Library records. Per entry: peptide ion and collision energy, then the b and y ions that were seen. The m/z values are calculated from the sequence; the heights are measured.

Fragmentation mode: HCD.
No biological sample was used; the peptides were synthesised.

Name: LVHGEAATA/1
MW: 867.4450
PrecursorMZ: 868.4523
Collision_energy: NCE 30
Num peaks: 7
350.219 100 b3
407.240 27 b4
536.283 68 b5
607.320 70 b6
656.300 96 y7
678.357 75 b7
779.405 28 b8

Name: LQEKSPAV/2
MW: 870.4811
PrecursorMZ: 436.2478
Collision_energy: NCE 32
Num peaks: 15
118.086 69 y1
189.123 17 y2
242.150 53 b2
286.176 100 y3
342.190 19 b6^2
371.193 34 b3
373.208 49 y4
377.708 5 b7^2
379.706 11 y7^2
499.287 7 b4
501.303 24 y5
586.320 48 b5
630.346 56 y6
754.409 34 b7
758.404 20 y7

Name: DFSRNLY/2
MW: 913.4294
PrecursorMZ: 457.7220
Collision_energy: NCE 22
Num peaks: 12
182.081 67 y1
263.103 23 b2
295.165 6 y2
310.643 4 b5^2
350.135 2 b3
367.185 14 b6^2
400.208 6 y6^2
506.236 3 b4
565.309 7 y4
620.279 23 b5
652.341 100 y5
733.363 70 b6

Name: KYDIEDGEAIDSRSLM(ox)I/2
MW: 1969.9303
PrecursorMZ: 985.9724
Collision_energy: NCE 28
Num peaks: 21
279.137 17 y2
292.166 28 b2
407.193 54 b3
520.277 36 b4
649.319 31 b5
722.387 100 y6
764.346 96 b6
790.365 7 b14^2
821.368 10 b7
837.413 52 y7
846.907 27 b15^2
920.425 50 b16^2
950.410 33 b8
1021.535 51 y9
1134.531 25 b10
1150.577 6 y10
1207.599 65 y11
1249.558 36 b11
1322.626 29 y12
1451.668 24 y13
1564.752 7 y14

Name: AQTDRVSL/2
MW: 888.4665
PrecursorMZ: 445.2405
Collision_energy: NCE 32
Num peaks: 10
132.102 14 y1
200.103 18 b2
219.134 17 y2
474.303 10 y4
572.279 7 b5
589.330 13 y5
671.347 3 b6
690.378 100 y6
758.379 3 b7
818.437 3 y7

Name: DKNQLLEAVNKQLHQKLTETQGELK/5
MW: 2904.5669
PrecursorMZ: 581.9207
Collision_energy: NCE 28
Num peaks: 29
147.113 8 y1
244.129 5 b2
260.197 18 y2
300.161 13 b5^2
338.187 5 y6^2
356.703 5 b6^2
421.224 3 b7^2
446.261 18 y4
486.231 28 b4
573.822 5 y10^2
574.320 10 y5
594.335 3 y15^3
599.315 41 b5
632.350 15 y16^3
665.372 26 y17^3
675.367 8 y6
689.052 51 y18^3
706.381 5 y12^2
712.399 10 b6
732.066 100 y19^3
744.410 3 b19^3
769.760 36 y20^3
778.092 3 b20^3
804.410 3 y7
826.952 3 y14^2
841.441 3 b7
905.457 5 y8
948.021 5 y16^2
1018.542 3 y9

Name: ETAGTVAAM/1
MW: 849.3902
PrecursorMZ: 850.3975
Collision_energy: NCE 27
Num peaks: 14
150.058 14 y1
221.095 28 y2
231.098 17 b2
292.133 21 y3
302.135 21 b3
359.156 24 b4
391.201 24 y4
460.204 86 b5
492.249 7 y5
549.270 10 y6
559.272 100 b6
620.307 17 y7
630.309 100 b7
701.346 48 b8

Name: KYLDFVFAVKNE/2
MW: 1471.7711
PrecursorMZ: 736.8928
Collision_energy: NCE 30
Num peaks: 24
148.060 4 y1
262.103 65 y2
292.166 24 b2
390.198 100 y3
405.250 20 b3
457.245 8 b7^2
489.267 27 y4
492.763 4 b8^2
520.277 35 b4
542.297 2 b9^2
560.304 24 y5
663.366 27 b11^2
667.345 16 b5
707.372 33 y6
766.413 45 b6
806.441 14 y7
913.482 29 b7
953.509 18 y8
984.519 57 b8
1068.536 18 y9
1083.587 88 b9
1181.620 29 y10
1211.682 10 b10
1344.683 20 y11

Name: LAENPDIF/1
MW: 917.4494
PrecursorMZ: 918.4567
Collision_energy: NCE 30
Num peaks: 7
185.128 35 b2
279.170 25 y2
314.171 24 b3
428.214 43 b4
491.250 100 y4
640.294 25 b6
753.378 20 b7